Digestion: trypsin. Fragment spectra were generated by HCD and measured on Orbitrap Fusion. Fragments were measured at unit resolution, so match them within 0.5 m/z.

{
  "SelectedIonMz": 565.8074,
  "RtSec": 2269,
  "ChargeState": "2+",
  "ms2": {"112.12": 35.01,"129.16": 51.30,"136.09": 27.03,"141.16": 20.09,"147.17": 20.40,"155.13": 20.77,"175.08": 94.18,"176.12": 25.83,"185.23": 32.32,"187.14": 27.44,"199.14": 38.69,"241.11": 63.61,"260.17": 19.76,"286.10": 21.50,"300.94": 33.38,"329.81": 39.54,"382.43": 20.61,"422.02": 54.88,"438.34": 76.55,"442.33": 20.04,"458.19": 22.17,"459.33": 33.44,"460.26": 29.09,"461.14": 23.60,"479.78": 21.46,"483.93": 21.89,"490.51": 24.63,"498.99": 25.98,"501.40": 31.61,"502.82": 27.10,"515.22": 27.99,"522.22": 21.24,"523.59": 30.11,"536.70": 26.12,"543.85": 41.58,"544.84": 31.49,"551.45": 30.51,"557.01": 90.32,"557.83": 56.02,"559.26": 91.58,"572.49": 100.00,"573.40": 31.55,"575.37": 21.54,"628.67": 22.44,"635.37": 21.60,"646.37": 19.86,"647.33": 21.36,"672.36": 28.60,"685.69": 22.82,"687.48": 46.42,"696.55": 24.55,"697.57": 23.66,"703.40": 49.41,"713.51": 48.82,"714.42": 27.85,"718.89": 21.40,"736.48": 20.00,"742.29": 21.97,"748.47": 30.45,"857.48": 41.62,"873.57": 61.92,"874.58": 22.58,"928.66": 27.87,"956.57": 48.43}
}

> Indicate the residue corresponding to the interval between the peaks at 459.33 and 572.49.
For a gap of 113.16, the match is leucine or isoleucine (L/I), with residue mass 113.08.

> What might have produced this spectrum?
TRWDLGGAVR (99%)

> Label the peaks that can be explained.
175.08 [y1]; 459.33 [y5]; 572.49 [y6]; 687.48 [y7]; 873.57 [y8]; 559.26 [b4]; 672.36 [b5]; 857.48 [b8]; 956.57 [b9]; 442.33 [y5-NH3]; 557.01 [p-H2O++]; 573.40 [y6 isotope]; 874.58 [y8 isotope]

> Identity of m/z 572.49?
m/z 572.49 is identified as y6, representing the last 6 residues (LGGAVR), charge 1+.

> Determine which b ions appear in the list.
b4, b5, b8 and b9.